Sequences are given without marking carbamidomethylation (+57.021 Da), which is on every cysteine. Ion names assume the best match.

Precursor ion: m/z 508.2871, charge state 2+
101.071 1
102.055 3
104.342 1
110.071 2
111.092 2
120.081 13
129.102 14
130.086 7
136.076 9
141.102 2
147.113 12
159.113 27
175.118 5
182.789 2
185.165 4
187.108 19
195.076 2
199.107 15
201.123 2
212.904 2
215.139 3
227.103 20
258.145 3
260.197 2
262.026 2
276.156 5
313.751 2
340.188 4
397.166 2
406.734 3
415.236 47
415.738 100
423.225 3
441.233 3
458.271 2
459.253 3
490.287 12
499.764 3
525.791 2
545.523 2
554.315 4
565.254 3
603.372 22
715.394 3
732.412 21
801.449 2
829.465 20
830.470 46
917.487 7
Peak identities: 147.113 y1; 276.156 y2; 490.287 y4; 603.372 y5; 732.412 y6; 829.465 y7; 415.236 y7++; 187.108 b2; 129.102 y1-H2O; 130.086 y1-NH3; 258.145 y2-H2O; 159.113 a2; 199.107 internal PE-CO; 215.139 internal LT; 227.103 internal PE; 340.188 internal PEL; 441.233 internal PELT; 554.315 internal PELTL; 102.055 E immonium
Putative peptide: VSPELTLEK 99%
Elemental formula: C45H78N10O16; Monoisotopic mass: 1014.5597 Da; Error: -0.1 ppm; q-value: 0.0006; Precursor neutral mass: 1014.560 Da; Stretches of unproven order: V1-S2, T6-L7

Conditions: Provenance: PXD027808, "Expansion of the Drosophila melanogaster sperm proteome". The sample was taken from Drosophila melanogaster. Conditions of this sample: strain: w1118; material: sperm from seminal vesicles; time: 7 days old; medium: cornmeal medium. Enzymatic digestion was performed using trypsin. Instrument = Q Exactive.